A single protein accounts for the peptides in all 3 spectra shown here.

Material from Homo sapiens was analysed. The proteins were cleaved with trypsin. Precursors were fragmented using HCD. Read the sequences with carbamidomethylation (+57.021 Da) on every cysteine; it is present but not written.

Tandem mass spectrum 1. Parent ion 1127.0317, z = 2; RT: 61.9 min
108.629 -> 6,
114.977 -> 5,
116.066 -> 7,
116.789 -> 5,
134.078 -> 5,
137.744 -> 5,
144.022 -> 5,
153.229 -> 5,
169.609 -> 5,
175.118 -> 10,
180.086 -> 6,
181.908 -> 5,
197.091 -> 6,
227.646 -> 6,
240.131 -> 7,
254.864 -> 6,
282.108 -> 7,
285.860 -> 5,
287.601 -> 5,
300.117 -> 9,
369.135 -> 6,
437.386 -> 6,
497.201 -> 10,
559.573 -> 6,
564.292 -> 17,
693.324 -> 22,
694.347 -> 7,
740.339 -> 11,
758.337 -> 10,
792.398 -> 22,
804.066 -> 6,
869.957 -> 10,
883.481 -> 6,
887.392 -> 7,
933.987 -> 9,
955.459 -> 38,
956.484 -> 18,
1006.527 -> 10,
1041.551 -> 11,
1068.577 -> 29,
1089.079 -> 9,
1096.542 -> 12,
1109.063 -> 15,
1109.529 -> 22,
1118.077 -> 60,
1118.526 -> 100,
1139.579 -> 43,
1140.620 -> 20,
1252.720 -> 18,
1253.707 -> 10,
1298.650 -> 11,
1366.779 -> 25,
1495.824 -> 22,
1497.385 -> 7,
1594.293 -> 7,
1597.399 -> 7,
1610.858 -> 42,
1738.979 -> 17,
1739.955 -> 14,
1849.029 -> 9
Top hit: [Acetyl]-EAGSQKDENLALYVENQFR - 99%
Annotated peaks:
y(1) 175.118
b(3)-H2O 282.108
b(3) 300.117
b(4)-H2O 369.135
b(5)-H2O 497.201
y(4) 564.292
y(5) 693.324
b(7) 758.337
y(6) 792.398
y(14)(2+) 869.957
y(15)(2+) 933.987
y(7) 955.459
precursor-NH3(2+) 1118.526
y(9) 1139.579

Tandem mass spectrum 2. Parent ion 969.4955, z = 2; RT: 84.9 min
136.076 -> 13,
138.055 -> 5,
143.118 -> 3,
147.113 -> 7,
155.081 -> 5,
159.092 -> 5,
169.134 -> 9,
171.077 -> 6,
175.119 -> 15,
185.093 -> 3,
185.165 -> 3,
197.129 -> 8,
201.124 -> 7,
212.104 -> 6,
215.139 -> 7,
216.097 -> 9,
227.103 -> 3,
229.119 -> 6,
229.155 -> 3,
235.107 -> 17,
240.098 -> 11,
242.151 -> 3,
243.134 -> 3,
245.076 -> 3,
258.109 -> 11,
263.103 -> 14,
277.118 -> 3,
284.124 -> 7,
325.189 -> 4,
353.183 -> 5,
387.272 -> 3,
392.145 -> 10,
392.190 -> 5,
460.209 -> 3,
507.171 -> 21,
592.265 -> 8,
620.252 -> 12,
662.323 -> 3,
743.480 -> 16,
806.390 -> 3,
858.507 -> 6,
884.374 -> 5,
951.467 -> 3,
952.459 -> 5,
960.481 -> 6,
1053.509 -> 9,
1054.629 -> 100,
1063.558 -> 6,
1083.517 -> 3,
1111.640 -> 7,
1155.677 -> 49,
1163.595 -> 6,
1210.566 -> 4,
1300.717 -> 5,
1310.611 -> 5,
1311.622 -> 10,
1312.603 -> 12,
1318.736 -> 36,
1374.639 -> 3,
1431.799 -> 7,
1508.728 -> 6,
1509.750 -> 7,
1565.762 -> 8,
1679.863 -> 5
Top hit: DFEDLYTPVN[Deamidated]GSIVIVR - 99%
Annotated peaks:
Imm-Y 136.076
PV-CO internal 169.134
y(1) 175.119
PV internal 197.129
SI internal 201.124
DL internal 229.119
a(2) 235.107
ED internal 245.076
b(2) 263.103
FE internal 277.118
y(3) 387.272
b(3) 392.145
b(4) 507.171
a(5) 592.265
b(5) 620.252
y(7) 743.480
y(8) 858.507
b(7) 884.374
y(10) 1054.629
y(11) 1155.677
y(12)-H2O 1300.717
y(12) 1318.736

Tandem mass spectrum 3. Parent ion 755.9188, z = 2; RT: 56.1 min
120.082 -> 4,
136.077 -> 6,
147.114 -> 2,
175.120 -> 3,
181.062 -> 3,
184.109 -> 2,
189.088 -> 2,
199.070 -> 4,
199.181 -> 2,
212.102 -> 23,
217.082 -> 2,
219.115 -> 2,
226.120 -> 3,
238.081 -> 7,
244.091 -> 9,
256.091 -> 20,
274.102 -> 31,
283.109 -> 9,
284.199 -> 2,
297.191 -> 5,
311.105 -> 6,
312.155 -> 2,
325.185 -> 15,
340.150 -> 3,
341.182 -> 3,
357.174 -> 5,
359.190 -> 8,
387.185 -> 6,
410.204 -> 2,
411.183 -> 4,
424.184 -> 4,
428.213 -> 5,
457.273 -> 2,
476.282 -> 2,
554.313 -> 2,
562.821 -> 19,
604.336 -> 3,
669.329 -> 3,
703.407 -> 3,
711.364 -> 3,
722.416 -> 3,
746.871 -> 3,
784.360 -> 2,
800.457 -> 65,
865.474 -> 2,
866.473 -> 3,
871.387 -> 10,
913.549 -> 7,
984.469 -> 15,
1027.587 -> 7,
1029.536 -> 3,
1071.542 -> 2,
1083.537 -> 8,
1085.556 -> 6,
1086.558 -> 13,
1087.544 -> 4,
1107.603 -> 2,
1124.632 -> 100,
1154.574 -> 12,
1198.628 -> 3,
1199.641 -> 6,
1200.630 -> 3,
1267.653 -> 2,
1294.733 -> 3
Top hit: [Acetyl]-SSGLPNIPVQTISR - 99%
Annotated peaks:
y(1) 175.120
a(2) 189.088
b(2)-H2O 199.070
PN internal 212.102
b(2) 217.082
b(3)-H2O 256.091
b(3) 274.102
LPN internal 325.185
a(4) 359.190
b(4) 387.185
y(8)(2+) 457.273
y(4) 476.282
y(10)-NH3(2+) 554.313
y(10)(2+) 562.821
y(5) 604.336
y(6) 703.407
b(7) 711.364
y(7) 800.457
y(8) 913.549
y(9) 1027.587
y(10)-NH3 1107.603
y(10) 1124.632
y(12) 1294.733

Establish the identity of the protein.
Transferrin receptor protein 1 (TFRC, P02786).

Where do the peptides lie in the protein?
EAGSQKDENLALYVENQFR (156-174), DFEDLYTPVNGSIVIVR (242-258), SSGLPNIPVQTISR (326-339).

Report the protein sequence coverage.
The covered part amounts to 50 of 760 residues (7%).